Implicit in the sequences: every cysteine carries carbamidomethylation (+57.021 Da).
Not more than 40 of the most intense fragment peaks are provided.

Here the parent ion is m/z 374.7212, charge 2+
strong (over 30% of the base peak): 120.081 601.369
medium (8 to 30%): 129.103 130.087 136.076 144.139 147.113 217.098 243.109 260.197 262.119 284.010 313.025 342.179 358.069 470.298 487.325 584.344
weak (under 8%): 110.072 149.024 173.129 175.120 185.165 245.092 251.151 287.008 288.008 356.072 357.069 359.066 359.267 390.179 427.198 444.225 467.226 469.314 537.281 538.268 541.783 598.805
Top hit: FNQVLK - high, 99%
Molecular formula: C35H57N9O9
Monoisotopic mass: 747.4279 Da
Backbone bonds with an ion: 5 of 5
Taxon: Homo sapiens
Observed mass: 747.428 Da
Order not shown by the fragments: none
Assigned peaks: {"imm(F)": 120.081, "y1-H2O": 129.103, "y1-NH3": 130.087, "y1": 147.113, "int NQ": 243.109, "b2-NH3": 245.092, "y2": 260.197, "b2": 262.119, "int NQV": 342.179, "y3": 359.267, "b3": 390.179, "y4-H2O": 469.314, "y4-NH3": 470.298, "y4": 487.325, "y5-NH3": 584.344, "y5": 601.369}

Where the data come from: Sample: Homo sapiens. Protease used: trypsin. The peptide ions were fragmented by HCD.